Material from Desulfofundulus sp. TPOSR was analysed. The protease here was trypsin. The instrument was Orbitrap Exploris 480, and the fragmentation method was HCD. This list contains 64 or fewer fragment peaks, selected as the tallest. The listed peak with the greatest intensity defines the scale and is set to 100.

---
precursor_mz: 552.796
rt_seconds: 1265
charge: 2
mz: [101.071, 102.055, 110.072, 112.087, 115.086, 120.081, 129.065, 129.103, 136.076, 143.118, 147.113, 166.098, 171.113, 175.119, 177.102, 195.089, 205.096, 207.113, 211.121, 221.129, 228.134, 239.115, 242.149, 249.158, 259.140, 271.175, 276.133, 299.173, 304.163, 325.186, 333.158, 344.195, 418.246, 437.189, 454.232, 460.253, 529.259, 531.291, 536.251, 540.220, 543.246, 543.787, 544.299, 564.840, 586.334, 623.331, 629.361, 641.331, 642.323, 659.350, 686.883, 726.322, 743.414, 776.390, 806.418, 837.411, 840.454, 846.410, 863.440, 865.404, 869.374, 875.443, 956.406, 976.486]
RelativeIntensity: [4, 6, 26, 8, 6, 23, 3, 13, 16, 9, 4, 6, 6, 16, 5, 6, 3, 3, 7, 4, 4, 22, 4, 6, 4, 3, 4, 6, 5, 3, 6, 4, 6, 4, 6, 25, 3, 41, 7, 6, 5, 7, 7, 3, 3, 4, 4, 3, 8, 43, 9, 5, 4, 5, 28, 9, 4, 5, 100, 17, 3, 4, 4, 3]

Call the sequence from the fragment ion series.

The 2+ precursor ion, m/z 552.796, has neutral mass 1103.577 Da.

Start at 19.018 (water plus a proton) and follow the y series from the C-terminus:
y1 175.119: +156.101 = R
y2 304.163: +129.044 = E
y? 460.253: +156.090 = a gap that may be R, or G + V (this step gives no order)
y? 531.291: +71.038 = A
y? 659.350: +128.059 = Q
y? 806.418: +147.068 = F
y? 863.440: +57.022 = G
Last y ion to whole peptide (MH+): 241.14 = a gap that may be L/I + Q (this step gives no order)

From a start of one proton (1.007), the b ions read from the N-terminal end:
b? 129.065: +128.058 = a gap that may be Q, or A + G (this step gives no order)
b? 242.149: +113.084 = L/I
b? 299.173: +57.024 = G

From these steps alone: [gap 128.058]LGFQA[gap 156.090]ER. Each L may be isoleucine.

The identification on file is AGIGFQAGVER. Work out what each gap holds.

128.058 = AG (calculated 128.059)
156.090 = GV (calculated 156.090)
The peptide's calculated mass is 1103.572 Da.

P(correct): 99%
Marked peaks:
101.071 a(2)+
102.055 imm E
112.087 imm R-NH3
120.081 imm F
129.065 b(2)+
143.118 internal GI-CO
171.113 internal GI
175.119 y(1)+
177.102 internal GF-CO
205.096 internal GF
228.134 internal GIG
242.149 b(3)+
271.175 a(4)+
276.133 internal FQ
299.173 b(4)+
304.163 y(2)+
333.158 internal GFQ
460.253 y(4)+
531.291 y(5)+
543.787 precursor-H2O++
642.323 y(6)-NH3+
659.350 y(6)+
806.418 y(7)+
846.410 y(8)-NH3+
863.440 y(8)+